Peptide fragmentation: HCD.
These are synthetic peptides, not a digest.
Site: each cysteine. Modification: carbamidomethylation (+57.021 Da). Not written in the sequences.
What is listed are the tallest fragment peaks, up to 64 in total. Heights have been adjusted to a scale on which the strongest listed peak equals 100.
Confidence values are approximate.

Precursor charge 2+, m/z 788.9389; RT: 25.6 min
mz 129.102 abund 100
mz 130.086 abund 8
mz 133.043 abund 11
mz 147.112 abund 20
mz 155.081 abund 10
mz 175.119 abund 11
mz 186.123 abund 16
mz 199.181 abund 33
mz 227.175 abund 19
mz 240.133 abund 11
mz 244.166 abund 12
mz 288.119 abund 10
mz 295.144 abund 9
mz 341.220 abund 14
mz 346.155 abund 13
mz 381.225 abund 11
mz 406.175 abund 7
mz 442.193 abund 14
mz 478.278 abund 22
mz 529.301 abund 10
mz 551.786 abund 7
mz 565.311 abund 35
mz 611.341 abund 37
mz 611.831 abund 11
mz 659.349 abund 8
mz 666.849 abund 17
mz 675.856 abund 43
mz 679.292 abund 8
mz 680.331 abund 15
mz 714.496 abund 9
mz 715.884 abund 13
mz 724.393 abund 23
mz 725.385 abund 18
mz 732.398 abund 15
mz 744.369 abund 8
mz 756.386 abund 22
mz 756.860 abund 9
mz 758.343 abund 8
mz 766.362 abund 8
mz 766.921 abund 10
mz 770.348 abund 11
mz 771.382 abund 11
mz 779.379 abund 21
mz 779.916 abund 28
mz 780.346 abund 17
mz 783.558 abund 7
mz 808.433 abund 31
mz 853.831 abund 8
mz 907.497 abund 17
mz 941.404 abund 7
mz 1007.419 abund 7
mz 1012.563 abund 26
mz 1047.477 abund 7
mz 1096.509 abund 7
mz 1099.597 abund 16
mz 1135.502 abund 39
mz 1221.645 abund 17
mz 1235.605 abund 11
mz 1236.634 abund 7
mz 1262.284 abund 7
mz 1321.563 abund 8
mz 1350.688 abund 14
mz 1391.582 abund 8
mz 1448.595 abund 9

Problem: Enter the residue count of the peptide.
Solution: The peptide has 15 residues.

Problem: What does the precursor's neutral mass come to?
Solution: That works out to 1575.863 Da: (m/z − 1.00728) × 2.

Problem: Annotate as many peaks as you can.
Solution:
147.112  y(1) +K
381.225  y(3) +PH
478.278  y(4) +P
565.311  y(5) +S
680.331  y(6) +D
808.433  y(7) +K
907.497  y(8) +V
1221.645  y(12)
611.341  y(12) 2+
1350.688  y(13) +E
675.856  y(13) 2+
732.398  y(14) 2+ +L
227.175  b(2) +LL
1012.563  b(10)
1099.597  b(11) +S
715.884  b(14) 2+ +PPH
129.102  y(1)-H2O
130.086  y(1)-NH3
666.849  y(13)-H2O 2+
199.181  a(2)

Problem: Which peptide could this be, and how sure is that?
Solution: LLEGGSLVKDSPPHK (0.99)

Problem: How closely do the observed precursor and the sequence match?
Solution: Theory gives m/z 788.9383; the error is then +0.8 ppm.

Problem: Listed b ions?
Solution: b2, b10, b11 and b14.